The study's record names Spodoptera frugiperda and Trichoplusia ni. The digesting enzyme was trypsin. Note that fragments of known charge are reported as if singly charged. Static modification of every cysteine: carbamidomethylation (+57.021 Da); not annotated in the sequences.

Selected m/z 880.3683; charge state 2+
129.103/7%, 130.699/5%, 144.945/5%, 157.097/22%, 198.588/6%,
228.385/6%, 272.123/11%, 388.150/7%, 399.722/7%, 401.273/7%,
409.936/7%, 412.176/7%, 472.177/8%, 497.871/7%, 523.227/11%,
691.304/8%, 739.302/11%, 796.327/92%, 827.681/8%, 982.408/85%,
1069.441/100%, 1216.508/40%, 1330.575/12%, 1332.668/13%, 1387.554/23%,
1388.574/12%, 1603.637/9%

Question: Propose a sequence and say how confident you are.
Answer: [Carbamyl]-LDTGNFSWGSECSTR
Match probability: 90%

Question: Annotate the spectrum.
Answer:
129.10 → a1
157.10 → b1
272.12 → b2
412.18 → b4-H2O
523.23 → y4
691.30 → b6
739.30 → y6
796.33 → y7
982.41 → y8
1069.44 → y9
1216.51 → y10
1387.55 → y12
1603.64 → y14

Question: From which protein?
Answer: Small ribosomal subunit protein eS8 (RpS8, Q8WQI5, Spodoptera frugiperda), residues 60 to 74; the same sequence is also encoded elsewhere (other genes: 3).

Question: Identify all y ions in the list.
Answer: y4, y6, y7, y8, y9, y10, y12 and y14.